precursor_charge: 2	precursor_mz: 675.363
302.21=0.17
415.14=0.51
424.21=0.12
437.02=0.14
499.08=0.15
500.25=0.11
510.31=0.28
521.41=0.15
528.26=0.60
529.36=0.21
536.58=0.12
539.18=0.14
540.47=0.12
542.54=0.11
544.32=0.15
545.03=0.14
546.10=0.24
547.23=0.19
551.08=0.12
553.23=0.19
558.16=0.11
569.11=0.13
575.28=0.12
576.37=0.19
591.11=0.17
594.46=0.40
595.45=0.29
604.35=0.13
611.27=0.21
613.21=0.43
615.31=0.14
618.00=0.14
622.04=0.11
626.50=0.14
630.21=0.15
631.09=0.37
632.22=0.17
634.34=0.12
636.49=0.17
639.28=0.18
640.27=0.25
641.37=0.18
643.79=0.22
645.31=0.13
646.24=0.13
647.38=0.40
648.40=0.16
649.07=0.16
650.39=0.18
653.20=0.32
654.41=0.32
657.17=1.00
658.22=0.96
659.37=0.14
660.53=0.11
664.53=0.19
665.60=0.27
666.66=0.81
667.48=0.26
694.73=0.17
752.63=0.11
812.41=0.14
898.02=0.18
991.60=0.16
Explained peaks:
594.46: y6
991.60: y11
576.37: y6-H2O
666.66: parent-H2O^2
Top hit: ASLSPAASAPPGPAR, likely, 75%
Neutral mass: 1348.711 Da

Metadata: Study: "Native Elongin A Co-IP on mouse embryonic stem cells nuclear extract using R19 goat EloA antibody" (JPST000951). The sample analysed here came from Mus musculus. The sample: strain: embryonic stem cells; material: nuclear extract; genotype: wild type; treatment: anti-Elongin A antibody pull-down; extract: co-immunoprecipitation, in-gel trypsin digest. Enzymatic digestion was performed using trypsin. How were the spectra acquired? On LTQ Orbitrap Velos, using CID. The fragment scans are low resolution (about ±0.5 m/z).